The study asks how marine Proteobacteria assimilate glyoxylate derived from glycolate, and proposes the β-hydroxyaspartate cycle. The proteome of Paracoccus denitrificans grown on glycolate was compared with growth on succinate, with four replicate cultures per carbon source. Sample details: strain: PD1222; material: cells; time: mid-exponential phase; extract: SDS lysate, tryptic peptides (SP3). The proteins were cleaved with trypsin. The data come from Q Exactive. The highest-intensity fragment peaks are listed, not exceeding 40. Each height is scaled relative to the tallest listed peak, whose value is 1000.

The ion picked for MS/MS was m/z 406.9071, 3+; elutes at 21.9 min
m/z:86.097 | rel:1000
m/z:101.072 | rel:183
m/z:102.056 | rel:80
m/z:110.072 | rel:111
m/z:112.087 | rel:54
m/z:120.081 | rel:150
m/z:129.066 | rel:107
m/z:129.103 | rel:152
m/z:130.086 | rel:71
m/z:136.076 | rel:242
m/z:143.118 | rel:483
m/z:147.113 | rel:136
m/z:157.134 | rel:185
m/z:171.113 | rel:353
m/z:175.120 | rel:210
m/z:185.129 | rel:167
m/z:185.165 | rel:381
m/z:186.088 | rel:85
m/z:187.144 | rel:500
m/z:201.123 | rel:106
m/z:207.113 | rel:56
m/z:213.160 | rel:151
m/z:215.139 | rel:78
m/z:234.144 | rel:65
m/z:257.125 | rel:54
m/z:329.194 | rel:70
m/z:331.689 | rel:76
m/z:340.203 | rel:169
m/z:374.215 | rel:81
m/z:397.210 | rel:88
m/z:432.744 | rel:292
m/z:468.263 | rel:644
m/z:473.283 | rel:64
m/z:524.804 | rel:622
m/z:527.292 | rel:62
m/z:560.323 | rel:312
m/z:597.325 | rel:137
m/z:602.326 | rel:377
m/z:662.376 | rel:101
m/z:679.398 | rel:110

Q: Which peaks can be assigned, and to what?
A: 175.120 [y1 +R], 329.194 [y3 +PG], 679.398 [y6 +PPR], 340.203 [y6^2], 432.744 [y8^2 +GQ], 468.263 [y9^2 +A], 524.804 [y10^2 +L], 560.323 [y11^2 +A], 171.113 [b2 +VA], 662.376 [y6-NH3], 331.689 [y6-NH3^2], 143.118 [a2], 129.066 [int(AG)], 157.134 [int(AL-CO)], 185.129 [int(AL)], 186.088 [int(GQ)], 257.125 [int(AGQ)], 86.097 [imm. L/I], 101.072 [imm. Q], 112.087 [imm. R-NH3]

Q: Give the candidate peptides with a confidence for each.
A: VALAGQPPRPGR
Confidence: 99%

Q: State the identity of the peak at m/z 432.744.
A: The m/z 432.744 peak is y8^2, meaning the last 8 residues (GQPPRPGR), charge 2+.